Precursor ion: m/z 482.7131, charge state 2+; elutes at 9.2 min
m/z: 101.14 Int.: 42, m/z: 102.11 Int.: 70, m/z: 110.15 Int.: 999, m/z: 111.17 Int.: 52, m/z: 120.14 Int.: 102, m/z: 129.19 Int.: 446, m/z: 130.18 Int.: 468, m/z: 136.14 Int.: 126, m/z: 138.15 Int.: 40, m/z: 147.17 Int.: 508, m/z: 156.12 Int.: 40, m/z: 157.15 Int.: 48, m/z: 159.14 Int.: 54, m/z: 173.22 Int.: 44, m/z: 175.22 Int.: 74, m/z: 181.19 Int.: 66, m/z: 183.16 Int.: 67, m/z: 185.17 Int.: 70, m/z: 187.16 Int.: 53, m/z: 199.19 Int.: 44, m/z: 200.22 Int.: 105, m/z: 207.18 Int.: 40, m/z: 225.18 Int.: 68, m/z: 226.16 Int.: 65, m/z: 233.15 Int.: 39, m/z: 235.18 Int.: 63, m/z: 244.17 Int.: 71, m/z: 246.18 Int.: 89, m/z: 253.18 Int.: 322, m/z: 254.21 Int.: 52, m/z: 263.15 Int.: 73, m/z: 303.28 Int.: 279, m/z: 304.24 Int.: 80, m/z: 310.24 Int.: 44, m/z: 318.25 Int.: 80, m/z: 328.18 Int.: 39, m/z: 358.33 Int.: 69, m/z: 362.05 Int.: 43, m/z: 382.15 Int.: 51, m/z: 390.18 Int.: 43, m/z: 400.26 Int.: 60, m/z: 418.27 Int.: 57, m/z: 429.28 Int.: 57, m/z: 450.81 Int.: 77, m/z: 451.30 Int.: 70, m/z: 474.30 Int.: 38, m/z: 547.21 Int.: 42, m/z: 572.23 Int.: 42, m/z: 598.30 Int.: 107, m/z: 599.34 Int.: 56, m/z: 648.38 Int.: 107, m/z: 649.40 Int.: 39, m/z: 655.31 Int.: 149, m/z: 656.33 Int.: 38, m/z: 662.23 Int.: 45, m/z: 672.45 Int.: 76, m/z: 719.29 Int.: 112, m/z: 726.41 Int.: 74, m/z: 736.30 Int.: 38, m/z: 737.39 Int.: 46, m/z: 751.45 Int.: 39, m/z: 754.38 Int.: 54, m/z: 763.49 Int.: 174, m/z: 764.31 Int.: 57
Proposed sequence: HDM[Oxidation]FDGVK
Confidence: very high
Alternatives: none
Molecular formula: C41H61N11O14S
Monoisotopic mass: 963.4120 Da
Matched intensity: 39%
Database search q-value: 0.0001
Protein's organism: Apis mellifera
Neutral mass: 963.412 Da
Marked peaks: 147.17: y1; 246.18: y2; 303.28: y3; 418.27: y4; 253.18: b2; 547.21: b4; 662.23: b5; 719.29: b6; 129.19: y1-H2O; 130.18: y1-NH3; 235.18: b2-H2O; 382.15: b3-H2O; 225.18: a2; 120.14: imm F

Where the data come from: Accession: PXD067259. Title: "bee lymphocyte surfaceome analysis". The sample comes from Apis mellifera. The sample: material: hemocytes; extract: cell-surface tryptic shaving peptides. The protease here was trypsin. Mass spectrometer Orbitrap Exploris 240, fragmentation HCD. Fragments were measured at unit resolution, so match them within 0.5 m/z.